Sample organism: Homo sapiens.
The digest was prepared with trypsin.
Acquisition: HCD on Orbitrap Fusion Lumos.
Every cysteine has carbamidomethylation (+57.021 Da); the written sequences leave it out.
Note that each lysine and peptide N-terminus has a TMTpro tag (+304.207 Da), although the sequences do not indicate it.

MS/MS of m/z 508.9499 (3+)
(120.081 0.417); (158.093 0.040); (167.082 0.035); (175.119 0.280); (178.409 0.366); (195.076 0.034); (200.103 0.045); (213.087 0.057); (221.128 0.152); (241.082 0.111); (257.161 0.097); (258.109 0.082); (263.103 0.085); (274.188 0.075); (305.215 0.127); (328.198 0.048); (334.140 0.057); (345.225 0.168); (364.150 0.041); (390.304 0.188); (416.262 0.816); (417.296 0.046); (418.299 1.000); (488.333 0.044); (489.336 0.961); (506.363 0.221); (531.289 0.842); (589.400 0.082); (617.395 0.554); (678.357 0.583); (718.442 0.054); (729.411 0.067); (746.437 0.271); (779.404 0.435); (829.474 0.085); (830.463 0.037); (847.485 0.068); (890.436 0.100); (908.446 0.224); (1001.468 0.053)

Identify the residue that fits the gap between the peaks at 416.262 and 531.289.
The two peaks differ by 115.027; this matches aspartate (D), residue mass 115.027.

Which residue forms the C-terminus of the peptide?
R (arginine).

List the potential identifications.
IAQETFDAAVR, firm

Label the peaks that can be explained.
- 120.081: imm. F
- 158.093: y1-NH3
- 175.119: y1
- 200.103: AQ internal
- 257.161: y2-NH3
- 258.109: QE internal
- 263.103: FD internal
- 274.188: y2
- 305.215: intact tag
- 328.198: y3-NH3
- 334.140: FDA internal
- 345.225: y3
- 364.150: TFD internal
- 390.304: a1
- 416.262: y4
- 418.299: b1
- 489.336: b2
- 531.289: y5
- 589.400: a3
- 617.395: b3
- 678.357: y6
- 718.442: a4
- 729.411: b4-NH3
- 746.437: b4
- 779.404: y7
- 829.474: b5-H2O
- 830.463: b5-NH3
- 847.485: b5
- 890.436: y8-H2O
- 908.446: y8